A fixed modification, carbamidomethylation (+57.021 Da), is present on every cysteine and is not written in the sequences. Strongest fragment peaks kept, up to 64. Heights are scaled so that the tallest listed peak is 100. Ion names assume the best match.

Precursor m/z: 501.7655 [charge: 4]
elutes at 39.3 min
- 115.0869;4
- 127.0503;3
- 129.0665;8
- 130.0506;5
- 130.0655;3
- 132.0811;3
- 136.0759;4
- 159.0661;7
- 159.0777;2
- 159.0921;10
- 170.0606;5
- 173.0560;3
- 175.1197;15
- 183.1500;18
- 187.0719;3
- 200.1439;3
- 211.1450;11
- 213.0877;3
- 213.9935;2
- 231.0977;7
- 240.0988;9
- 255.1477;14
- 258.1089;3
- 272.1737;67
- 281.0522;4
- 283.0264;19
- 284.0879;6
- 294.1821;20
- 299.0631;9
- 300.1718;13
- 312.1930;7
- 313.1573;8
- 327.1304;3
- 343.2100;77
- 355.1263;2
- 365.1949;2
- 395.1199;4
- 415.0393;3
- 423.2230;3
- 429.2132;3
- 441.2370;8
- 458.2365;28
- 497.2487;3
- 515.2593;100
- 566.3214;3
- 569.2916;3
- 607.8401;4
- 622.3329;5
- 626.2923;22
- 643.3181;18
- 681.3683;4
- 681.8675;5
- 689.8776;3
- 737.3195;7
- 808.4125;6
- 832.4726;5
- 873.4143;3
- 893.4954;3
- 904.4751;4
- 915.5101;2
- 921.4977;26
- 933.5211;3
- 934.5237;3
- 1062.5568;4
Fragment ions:
| m/z | ion |
|---|---|
| 159.0777 | internal-DA-28 |
| 159.0921 | imm. W |
| 173.0560 | internal-GD |
| 175.1197 | y1 |
| 183.1500 | internal-IP-28 |
| 187.0719 | internal-DA |
| 211.1450 | internal-IP |
| 213.0877 | internal-TE-18 |
| 231.0977 | internal-TE |
| 240.0988 | internal-EQ-18 |
| 255.1477 | y2-17 |
| 258.1089 | internal-EQ |
| 272.1737 | y2 |
| 294.1821 | internal-PIT-18 |
| 300.1718 | b2 |
| 312.1930 | internal-PIT |
| 313.1573 | y6-18^2+ |
| 343.2100 | y3 |
| 365.1949 | internal-NHI |
| 429.2132 | b3 |
| 441.2370 | internal-PITE |
| 458.2365 | y4 |
| 497.2487 | y5-18 |
| 515.2593 | y5 |
| 566.3214 | b9^2+ |
| 569.2916 | internal-PITEQ |
| 607.8401 | b10-18^2+ |
| 626.2923 | y6-17 |
| 643.3181 | y6 |
| 681.3683 | b11^2+ |
| 681.8675 | b11^2+ iso1 |
| 808.4125 | b6 |
| 873.4143 | y8 |
| 904.4751 | b7-17 |
| 921.4977 | b7 |
Candidates:
* WLEKNHIPITEQGDAPR - 99%
Chemical formula: C89H138N26O27 | Calculated monoisotopic mass: 2003.0225 Da | Precursor mass error: +5.2 ppm | Backbone bonds with an ion: 11 of 16 | Protein's organism: Homo sapiens | Neutral mass: 2003.033 Da

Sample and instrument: The sample was obtained from Homo sapiens. Digestion: trypsin. The fragmentation method was HCD.